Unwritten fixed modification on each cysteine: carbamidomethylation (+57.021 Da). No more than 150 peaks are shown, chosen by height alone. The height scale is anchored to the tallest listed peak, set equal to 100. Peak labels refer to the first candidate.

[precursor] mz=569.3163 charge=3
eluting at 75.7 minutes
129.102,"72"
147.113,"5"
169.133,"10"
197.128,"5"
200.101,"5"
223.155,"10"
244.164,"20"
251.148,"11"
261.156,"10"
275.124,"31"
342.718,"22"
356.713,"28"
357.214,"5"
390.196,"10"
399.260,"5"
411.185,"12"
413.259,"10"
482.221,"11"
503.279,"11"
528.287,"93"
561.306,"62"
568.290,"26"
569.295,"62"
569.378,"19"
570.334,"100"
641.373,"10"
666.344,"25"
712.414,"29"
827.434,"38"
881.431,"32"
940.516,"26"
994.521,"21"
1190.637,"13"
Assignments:
ion	m/z
y1	147.113
y3	261.156
y4	390.196
y5	503.279
y6	666.344
y8	881.431
y9	994.521
y11	1190.637
b6	712.414
b6(2+)	356.713
b7(2+)	413.259
y1-18	129.102
b6(2+) 13C	357.214
Proposed sequence: LKHHPVISQYLEGGK, probability 99%
Molecular formula: C78H124N22O21 | Error: -2.4 ppm | Explained intensity: 32% | Source protein: Electron transfer flavoprotein-ubiquinone oxidoreductase (PP_4203, Q88F95) | Protein positions: 292-306 | Protein's organism: Pseudomonas putida | Observed mass: 1704.927 Da

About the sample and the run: Sampled organism(s): Pseudomonas putida KT2440. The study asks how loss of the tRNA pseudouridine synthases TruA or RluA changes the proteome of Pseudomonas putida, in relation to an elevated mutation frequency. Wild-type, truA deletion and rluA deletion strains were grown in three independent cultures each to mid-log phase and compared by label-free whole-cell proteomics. Sample conditions: strain: PaW85 (KT2440 isogenic); material: whole cells; genotype: rluA deletion; medium: M9 glucose + casamino acids; time: mid-log phase. Protein cleavage by trypsin. MS instrument: LTQ Orbitrap XL.